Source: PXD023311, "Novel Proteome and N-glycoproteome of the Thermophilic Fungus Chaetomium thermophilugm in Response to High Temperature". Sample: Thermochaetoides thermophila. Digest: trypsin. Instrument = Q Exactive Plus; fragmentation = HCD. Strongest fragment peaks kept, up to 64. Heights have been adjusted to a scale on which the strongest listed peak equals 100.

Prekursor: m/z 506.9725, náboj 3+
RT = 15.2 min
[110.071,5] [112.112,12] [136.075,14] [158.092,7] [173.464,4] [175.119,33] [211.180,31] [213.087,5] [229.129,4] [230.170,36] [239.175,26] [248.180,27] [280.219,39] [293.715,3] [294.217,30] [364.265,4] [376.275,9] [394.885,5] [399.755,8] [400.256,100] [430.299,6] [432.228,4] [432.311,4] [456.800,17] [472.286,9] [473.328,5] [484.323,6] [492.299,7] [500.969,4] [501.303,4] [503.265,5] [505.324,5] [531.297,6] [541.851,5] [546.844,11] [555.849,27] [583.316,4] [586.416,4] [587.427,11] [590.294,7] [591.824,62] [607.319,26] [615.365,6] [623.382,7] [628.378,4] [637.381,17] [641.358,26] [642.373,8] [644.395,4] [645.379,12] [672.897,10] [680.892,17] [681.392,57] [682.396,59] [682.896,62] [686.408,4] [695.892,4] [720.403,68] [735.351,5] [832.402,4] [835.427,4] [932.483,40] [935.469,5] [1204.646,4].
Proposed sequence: [+229.1629]-K[+229.1629]PDLPTYAR
Reliability: 0.99
PTMs: a TMT 6/10/11-plex tag on the N-terminus and a TMT 6/10/11-plex tag on K1 | Formula: C64[13C]8H117N15[15N]2O18 | Error: -1.0 ppm | Explained intensity: 45% | Bonds covered: 8 of 8 | Precursor neutral mass: 1517.896 Da | Residues whose order the peaks leave open: none
Fragment matches: 136.075 = imm Y, 158.092 = y1-17, 175.119 = y1, 213.087 = internal PD, 229.129 = y2-17, 230.170 = cleaved tag, 294.217 = b1^2, 400.256 = b3^2, 456.800 = b4^2, 500.969 = prec-18^3, 501.303 = prec-18^3 isotope, 505.324 = b5^2, 546.844 = b6-18^2, 555.849 = b6^2, 587.427 = b1, 590.294 = y5-17, 607.319 = y5, 628.378 = b7-18^2, 637.381 = b7^2, 672.897 = b8^2, 720.403 = y6, 835.427 = y7, 932.483 = y8